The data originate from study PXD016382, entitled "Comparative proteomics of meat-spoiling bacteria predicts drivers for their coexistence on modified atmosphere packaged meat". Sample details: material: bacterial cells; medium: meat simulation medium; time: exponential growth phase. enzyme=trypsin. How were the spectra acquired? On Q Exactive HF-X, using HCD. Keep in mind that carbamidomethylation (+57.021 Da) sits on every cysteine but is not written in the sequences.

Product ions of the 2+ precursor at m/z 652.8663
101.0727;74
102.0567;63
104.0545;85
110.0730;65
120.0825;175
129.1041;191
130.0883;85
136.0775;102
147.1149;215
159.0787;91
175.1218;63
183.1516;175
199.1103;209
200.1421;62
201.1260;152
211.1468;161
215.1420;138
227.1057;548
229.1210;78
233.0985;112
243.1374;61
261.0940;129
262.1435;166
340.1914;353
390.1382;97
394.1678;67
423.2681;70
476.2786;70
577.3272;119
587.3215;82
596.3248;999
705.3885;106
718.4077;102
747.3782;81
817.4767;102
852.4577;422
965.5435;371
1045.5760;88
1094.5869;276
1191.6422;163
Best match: IPEIFQTTIDK (confidence 0.99)
Mods: none
Chemical formula: C60H97N13O19
Precursor error: +12.0 ppm
Share of listed intensity explained: 81%
Backbone bonds with an ion: 9 of 10
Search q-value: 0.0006
Measured neutral mass: 1303.718 Da
Cleavage: one end was not made by the enzyme
Stretches of unproven order: T8-I9
What each peak is:
imm(Q)	101.0727
imm(E)	102.0567
imm(F)	120.0825
y1-H2O+	129.1041
y1-NH3+	130.0883
y1+	147.1149
a2+	183.1516
internal PE-CO	199.1103
internal ID-CO	201.1260
b2+	211.1468
internal TI	215.1420
internal PE	227.1057
internal ID	229.1210
internal EI	243.1374
y2+	262.1435
b3+	340.1914
y4+	476.2786
y5+	577.3272
y10-H2O++	587.3215
y10++	596.3248
y6+	705.3885
y7+	852.4577
y8+	965.5435
y9+	1094.5869
y10+	1191.6422